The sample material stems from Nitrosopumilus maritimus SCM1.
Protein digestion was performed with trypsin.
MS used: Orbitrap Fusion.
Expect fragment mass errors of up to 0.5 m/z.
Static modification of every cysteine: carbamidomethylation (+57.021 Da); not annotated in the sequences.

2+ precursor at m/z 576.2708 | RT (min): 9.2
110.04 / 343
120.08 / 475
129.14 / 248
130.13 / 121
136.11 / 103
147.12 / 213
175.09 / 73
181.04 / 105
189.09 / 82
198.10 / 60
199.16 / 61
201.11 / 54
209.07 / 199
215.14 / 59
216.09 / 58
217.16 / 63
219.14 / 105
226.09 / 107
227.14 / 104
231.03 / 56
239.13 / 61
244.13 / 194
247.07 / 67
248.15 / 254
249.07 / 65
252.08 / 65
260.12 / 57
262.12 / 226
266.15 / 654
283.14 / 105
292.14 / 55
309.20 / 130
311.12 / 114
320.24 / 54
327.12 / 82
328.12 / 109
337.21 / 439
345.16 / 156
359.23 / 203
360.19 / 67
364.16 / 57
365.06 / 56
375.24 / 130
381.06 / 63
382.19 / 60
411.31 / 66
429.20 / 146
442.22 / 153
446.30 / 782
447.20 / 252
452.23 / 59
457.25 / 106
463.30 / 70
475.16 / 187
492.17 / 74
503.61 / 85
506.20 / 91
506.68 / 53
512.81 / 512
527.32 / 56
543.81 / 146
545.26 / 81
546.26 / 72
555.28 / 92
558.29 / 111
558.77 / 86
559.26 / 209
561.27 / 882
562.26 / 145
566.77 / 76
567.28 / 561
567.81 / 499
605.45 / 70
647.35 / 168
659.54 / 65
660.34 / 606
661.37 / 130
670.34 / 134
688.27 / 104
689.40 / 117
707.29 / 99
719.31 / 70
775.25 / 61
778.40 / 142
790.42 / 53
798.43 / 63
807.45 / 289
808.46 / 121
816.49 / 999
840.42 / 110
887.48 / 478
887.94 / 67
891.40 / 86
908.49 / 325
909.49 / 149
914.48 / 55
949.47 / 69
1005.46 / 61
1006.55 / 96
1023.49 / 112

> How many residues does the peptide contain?
The peptide is 10 residues long.

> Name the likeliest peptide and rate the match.
QDTFVDSPSR
Estimated probability: 0.99

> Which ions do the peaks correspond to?
* 120.08 = imm(F)
* 175.09 = y1+
* 226.09 = b2-H2O+
* 244.13 = b2+
* 262.12 = y2+
* 327.12 = b3-H2O+
* 328.12 = b3-NH3+
* 345.16 = b3+
* 359.23 = y3+
* 360.19 = y3+ isotope
* 429.20 = y4-NH3+
* 446.30 = y4+
* 447.20 = y4+ isotope
* 475.16 = b4-NH3+
* 492.17 = b4+
* 561.27 = y5+
* 562.26 = y5+ isotope
* 567.28 = p-H2O++
* 660.34 = y6+
* 661.37 = y6+ isotope
* 688.27 = b6-H2O+
* 689.40 = b6-NH3+
* 790.42 = y7-NH3+
* 807.45 = y7+
* 808.46 = y7+ isotope
* 891.40 = y8-NH3+
* 908.49 = y8+
* 909.49 = y8+ isotope
* 949.47 = a9+
* 1005.46 = y9-H2O+
* 1023.49 = y9+

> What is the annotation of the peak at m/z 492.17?
The ion b4+ accounts for m/z 492.17: the first 4 residues (QDTF), charge 1+.